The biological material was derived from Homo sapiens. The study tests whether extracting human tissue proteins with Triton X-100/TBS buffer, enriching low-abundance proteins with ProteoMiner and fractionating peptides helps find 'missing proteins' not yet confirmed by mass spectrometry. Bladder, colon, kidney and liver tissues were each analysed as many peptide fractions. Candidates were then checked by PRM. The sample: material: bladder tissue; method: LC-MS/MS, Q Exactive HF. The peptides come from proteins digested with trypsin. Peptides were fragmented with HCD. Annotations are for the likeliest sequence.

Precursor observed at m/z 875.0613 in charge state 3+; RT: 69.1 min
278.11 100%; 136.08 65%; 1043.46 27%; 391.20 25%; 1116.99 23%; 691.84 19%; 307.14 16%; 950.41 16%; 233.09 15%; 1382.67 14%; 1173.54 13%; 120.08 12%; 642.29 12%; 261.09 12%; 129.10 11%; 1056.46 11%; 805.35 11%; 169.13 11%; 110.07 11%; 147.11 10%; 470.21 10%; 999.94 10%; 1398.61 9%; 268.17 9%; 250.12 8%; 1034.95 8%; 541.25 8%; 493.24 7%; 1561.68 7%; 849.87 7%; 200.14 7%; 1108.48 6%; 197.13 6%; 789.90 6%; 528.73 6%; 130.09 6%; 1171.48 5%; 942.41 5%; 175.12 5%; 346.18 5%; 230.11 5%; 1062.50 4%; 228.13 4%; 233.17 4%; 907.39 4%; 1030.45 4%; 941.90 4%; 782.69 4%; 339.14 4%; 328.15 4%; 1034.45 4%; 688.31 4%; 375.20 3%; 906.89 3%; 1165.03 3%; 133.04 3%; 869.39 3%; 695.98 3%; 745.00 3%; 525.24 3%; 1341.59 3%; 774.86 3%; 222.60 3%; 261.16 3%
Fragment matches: 147.11 -> y1 | 307.14 -> y2 | 470.21 -> y3 | 541.25 -> y4 | 642.29 -> y5 | 805.35 -> y6 | 942.41 -> y7 | 1056.46 -> y9 | 528.73 -> y9^2 | 1171.48 -> y10 | 1341.59 -> y12 | 1398.61 -> y13 | 1561.68 -> y14 | 849.87 -> y15^2 | 906.89 -> y16^2 | 950.41 -> y17^2 | 999.94 -> y18^2 | 1043.46 -> y19^2 | 1116.99 -> y20^2 | 745.00 -> y20^3 | 1173.54 -> y21^2 | 782.69 -> y21^3 | 278.11 -> b2 | 391.20 -> b3 | 1062.50 -> b9 | 129.10 -> y1-H2O | 130.09 -> y1-NH3 | 941.90 -> y17-NH3^2 | 1034.45 -> y19-H2O^2 | 1034.95 -> y19-NH3^2 | 1108.48 -> y20-NH3^2 | 1165.03 -> y21-NH3^2 | 261.09 -> b2-NH3 | 250.12 -> a2 | 869.39 -> precursor-NH3^3 | 200.14 -> internal NL-CO | 228.13 -> internal NL | 233.17 -> internal LF-CO | 261.16 -> internal LF | 339.14 -> internal SNH | 375.20 -> internal NLF | 110.07 -> H immonium | 120.08 -> F immonium | 133.04 -> C(cam) immonium | 136.08 -> Y immonium | 907.39 -> y16^2 iso1
Match: YNLFSVSNHYGGLDGGHYTAYC[+57.0215]K (99%)
Modified residues: carbamidomethylation on C22 | Formula: C118H163N31O36S | Calculated mass: 2622.1598 Da | Explained intensity: 81% | Taxon: Homo sapiens | Precursor neutral mass: 2622.162 Da | Order not shown by the fragments: Y1-N2, G12-L13